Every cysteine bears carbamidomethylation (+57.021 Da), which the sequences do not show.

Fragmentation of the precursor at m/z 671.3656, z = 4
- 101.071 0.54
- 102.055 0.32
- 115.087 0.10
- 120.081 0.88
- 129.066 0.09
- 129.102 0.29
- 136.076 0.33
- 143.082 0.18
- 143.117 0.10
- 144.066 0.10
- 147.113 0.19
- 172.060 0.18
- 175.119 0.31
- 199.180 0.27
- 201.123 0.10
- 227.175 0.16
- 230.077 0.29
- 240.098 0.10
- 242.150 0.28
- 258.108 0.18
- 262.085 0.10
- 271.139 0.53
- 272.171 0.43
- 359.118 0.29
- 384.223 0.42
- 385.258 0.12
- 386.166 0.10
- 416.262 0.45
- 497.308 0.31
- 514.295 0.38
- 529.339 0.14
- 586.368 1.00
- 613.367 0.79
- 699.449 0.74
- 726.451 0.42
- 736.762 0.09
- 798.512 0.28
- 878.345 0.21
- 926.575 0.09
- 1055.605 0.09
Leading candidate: AAQLIGTCSQNVAAIQEQVLGLGALR isolated at M+1
Estimated confidence: 75%
Also possible: AAQLIGTCSQN[+0.9840]VAAIQEQVLGLGALR (confidence 5%)
Peak identities (top candidate): 175.119 [y1]; 416.262 [y4]; 529.339 [y5]; 586.368 [y6]; 699.449 [y7]; 798.512 [y8]; 926.575 [y9]; 1055.605 [y10]; 143.082 [b2]; 271.139 [b3]; 384.223 [b4]; 497.308 [b5]; 115.087 [a2]; 242.150 [int VAA]; 386.166 [int QEQ]; 101.071 [Q immonium]; 102.055 [E immonium]

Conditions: Origin (species): Homo sapiens. Recorded for this sample: strain: primary erythroid progenitor (CFU-E) cells; material: whole cell lysate; clinical group: healthy donor; treatment: unstimulated, growth factor deprived; method: label-free LC-MS/MS, Q Exactive. Protein cleavage by trypsin. The fragmentation method was HCD.